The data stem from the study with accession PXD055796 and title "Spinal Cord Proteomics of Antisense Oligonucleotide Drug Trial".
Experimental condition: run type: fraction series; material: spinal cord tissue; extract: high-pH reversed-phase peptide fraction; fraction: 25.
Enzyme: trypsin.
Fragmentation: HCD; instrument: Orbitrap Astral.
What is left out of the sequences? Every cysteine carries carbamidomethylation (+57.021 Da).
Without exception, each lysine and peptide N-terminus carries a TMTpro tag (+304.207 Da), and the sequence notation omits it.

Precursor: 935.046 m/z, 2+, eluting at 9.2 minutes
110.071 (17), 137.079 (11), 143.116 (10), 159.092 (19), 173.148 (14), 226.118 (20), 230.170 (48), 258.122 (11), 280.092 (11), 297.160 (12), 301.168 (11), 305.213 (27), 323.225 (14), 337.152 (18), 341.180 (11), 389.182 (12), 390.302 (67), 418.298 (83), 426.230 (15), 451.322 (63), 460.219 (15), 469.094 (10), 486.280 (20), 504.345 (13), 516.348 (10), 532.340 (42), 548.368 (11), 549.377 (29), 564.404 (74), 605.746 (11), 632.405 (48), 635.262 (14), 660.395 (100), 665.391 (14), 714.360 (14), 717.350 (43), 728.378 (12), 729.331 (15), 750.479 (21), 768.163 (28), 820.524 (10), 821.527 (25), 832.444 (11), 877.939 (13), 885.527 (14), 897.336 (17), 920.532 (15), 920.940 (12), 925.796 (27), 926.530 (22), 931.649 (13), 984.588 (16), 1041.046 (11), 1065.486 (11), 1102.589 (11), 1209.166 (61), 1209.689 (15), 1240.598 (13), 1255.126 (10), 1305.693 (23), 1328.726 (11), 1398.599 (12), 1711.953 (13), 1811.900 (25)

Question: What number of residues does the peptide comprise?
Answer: Number of residues: 10.

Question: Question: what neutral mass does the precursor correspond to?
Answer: Subtract 1.00728 from the m/z and multiply the result by 2: 1868.077 Da.

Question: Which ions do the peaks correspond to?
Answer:
451.322,y1
564.404,y2
750.479,y3
821.527,y4
984.588,y5
1209.689,y7
418.298,b1
532.340,b2
660.395,b3
885.527,b5
1305.693,b8
1102.589,b7-NH3
390.302,a1
504.345,a2
632.405,a3
926.530,prec-NH3++
226.118,int. QP
258.122,int. AW
389.182,int. PQY
460.219,int. PQYA
159.092,Imm-W
305.213,whole tag

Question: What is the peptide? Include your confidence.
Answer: INQPQYAWLK, secure, 99%

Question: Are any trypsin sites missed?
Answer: None.

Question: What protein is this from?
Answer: Alpha-aminoadipic semialdehyde dehydrogenase (ALDH7A1, P49419), residues 34 to 43.

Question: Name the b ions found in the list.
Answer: b1, b2, b3, b5 and b8.